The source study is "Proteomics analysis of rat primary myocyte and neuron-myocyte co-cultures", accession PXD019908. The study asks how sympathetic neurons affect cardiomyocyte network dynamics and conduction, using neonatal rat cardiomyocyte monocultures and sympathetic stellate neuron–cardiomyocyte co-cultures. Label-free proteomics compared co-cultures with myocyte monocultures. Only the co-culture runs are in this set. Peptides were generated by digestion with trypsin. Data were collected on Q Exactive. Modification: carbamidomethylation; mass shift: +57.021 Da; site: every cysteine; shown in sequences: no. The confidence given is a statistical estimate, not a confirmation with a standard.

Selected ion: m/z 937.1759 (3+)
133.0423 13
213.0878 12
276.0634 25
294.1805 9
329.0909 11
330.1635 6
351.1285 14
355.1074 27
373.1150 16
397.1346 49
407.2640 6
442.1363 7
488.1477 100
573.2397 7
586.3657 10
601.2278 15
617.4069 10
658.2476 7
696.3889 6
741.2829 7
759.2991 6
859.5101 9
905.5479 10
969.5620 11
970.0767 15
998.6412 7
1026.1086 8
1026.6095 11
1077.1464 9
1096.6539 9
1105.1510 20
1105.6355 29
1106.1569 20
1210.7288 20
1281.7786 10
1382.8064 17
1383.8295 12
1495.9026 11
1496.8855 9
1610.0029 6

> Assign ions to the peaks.
294.18 is y2, 407.26 is y3, 617.41 is y5, 998.64 is y8, 1210.73 is y10, 1281.78 is y11, 1382.81 is y12, 1495.90 is y13, 969.56 is y17++, 1026.11 is y18++, 1105.15 is y20++, 213.09 is b2, 373.12 is b3, 488.15 is b4, 601.23 is b5, 658.25 is b6, 759.30 is b7, 1096.65 is y9-NH3, 355.11 is b3-H2O, 741.28 is b7-H2O, 276.06 is int. CD, 330.16 is int. LES, 133.04 is imm C(cam), 1026.61 is y18++ 13C

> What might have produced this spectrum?
- [Gln->pyro-Glu]-QTCDLGTLESLLLTAPDRPKPLLFK (99%)

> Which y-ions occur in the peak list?
y2, y3, y5, y8, y10, y11, y12, y13, y17, y18 and y20.

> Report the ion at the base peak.
m/z 488.1477 is assigned as b4, that is, the first 4 residues (QTCD), charge 1+.